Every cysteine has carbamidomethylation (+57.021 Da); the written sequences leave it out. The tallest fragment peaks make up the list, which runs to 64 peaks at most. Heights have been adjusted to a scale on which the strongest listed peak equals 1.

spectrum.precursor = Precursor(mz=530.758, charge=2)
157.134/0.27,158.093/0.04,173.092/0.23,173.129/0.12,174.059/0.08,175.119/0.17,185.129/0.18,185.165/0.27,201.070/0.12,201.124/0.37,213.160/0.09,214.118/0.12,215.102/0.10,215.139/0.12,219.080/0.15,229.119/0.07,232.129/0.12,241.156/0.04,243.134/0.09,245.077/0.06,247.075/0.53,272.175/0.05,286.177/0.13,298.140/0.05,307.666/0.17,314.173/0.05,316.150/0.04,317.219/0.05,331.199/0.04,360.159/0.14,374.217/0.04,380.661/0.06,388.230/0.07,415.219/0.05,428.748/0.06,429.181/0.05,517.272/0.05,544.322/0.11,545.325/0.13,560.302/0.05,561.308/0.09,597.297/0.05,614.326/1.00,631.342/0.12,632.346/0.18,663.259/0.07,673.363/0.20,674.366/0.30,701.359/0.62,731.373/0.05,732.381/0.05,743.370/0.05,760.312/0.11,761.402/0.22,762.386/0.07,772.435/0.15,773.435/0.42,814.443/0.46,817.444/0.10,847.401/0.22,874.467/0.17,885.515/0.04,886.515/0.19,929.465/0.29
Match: MDLSPENVR - near certain
PTMs: none
Protein: DNA-directed DNA polymerase (dpbF, O67416)
Residues: 509-517
Order not fixed by the main ion series: N7-V8
Peak assignments:
157.134/0.27 "unassigned",158.093/0.04 "y(1)-NH3",173.092/0.23 "unassigned",173.129/0.12 "unassigned",174.059/0.08 "unassigned",175.119/0.17 "y(1)",185.129/0.18 "unassigned",185.165/0.27 "unassigned",201.070/0.12 "unassigned",201.124/0.37 "unassigned",213.160/0.09 "unassigned",214.118/0.12 "unassigned",215.102/0.10 "unassigned",215.139/0.12 "unassigned",219.080/0.15 "a(2)",229.119/0.07 "unassigned",232.129/0.12 "unassigned",241.156/0.04 "unassigned",243.134/0.09 "unassigned",245.077/0.06 "unassigned",247.075/0.53 "b(2)",272.175/0.05 "unassigned",286.177/0.13 "unassigned",298.140/0.05 "int. DLS-H2O",307.666/0.17 "y(5)++",314.173/0.05 "unassigned",316.150/0.04 "int. DLS",317.219/0.05 "unassigned",331.199/0.04 "unassigned",360.159/0.14 "b(3)",374.217/0.04 "unassigned",380.661/0.06 "unassigned",388.230/0.07 "y(3)",415.219/0.05 "unassigned",428.748/0.06 "unassigned",429.181/0.05 "b(4)-H2O",517.272/0.05 "y(4)",544.322/0.11 "unassigned",545.325/0.13 "unassigned",560.302/0.05 "unassigned",561.308/0.09 "unassigned",597.297/0.05 "y(5)-NH3",614.326/1.00 "y(5)",631.342/0.12 "unassigned",632.346/0.18 "unassigned",663.259/0.07 "unassigned",673.363/0.20 "unassigned",674.366/0.30 "unassigned",701.359/0.62 "y(6)",731.373/0.05 "unassigned",732.381/0.05 "unassigned",743.370/0.05 "unassigned",760.312/0.11 "unassigned",761.402/0.22 "unassigned",762.386/0.07 "unassigned",772.435/0.15 "unassigned",773.435/0.42 "unassigned",814.443/0.46 "y(7)",817.444/0.10 "unassigned",847.401/0.22 "unassigned",874.467/0.17 "unassigned",885.515/0.04 "unassigned",886.515/0.19 "unassigned",929.465/0.29 "y(8)"
Likely co-fragmented peptide: TAIVEGLAQR [z=2] - 173.09 is b(2), 286.18 is b(3), 374.22 is y(3), 544.32 is y(5), 673.36 is y(6), 772.44 is y(7), 885.52 is y(8)

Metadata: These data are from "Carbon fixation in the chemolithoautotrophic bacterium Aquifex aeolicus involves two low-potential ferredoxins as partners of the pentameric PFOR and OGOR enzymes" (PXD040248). Species: Aquifex aeolicus. Conditions of this sample: strain: VF5; material: cells; medium: SME mineral medium with thiosulfate under H2/CO2; time: late exponential phase; extract: total protein extract (5% SDS), S-Trap digestion. Digested with trypsin. Measured on Q Exactive (HCD).